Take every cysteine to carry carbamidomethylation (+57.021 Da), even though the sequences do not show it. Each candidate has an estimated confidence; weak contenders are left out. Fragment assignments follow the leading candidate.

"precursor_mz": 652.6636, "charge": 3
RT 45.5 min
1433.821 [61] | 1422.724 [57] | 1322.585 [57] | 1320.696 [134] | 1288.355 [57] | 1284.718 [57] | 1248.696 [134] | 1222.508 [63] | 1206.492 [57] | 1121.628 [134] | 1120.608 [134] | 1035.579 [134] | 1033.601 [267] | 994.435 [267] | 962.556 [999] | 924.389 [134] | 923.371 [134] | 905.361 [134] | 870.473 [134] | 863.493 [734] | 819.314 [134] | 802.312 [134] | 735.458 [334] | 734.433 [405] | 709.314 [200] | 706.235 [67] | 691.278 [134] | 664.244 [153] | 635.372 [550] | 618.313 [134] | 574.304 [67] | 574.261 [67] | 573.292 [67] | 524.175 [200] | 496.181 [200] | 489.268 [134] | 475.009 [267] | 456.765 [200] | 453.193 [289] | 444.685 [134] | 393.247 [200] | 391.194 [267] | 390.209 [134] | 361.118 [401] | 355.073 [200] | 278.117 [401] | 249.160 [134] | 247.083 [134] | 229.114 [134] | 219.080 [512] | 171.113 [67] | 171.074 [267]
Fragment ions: y8 at 962.556, y7 at 863.493, y5 at 635.372, a2 at 219.080, y6 at 734.433, b3 at 361.118, b9 at 994.435, y9 at 1033.601, y3 at 393.247, b4 at 524.175, int VIEF at 489.268, b6-17 at 691.278, y10 at 1120.608, y11 at 1248.696, int AV at 171.113
Possible sequences:
#1 DMNYIAQSAVEVIEFVK, 99%
PTMs: none | Elemental formula: C88H138N20O28S | Mass error: -1.0 ppm | Explained intensity: 48% | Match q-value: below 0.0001 | Observed mass: 1954.969 Da | Stretches of unproven order: D1-N3, I5-A6, I13-E14, F15-K17

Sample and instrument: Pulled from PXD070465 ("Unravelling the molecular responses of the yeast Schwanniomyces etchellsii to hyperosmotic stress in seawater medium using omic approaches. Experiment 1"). Proteins were subjected to digestion with trypsin. Data acquired on TripleTOF 6600+.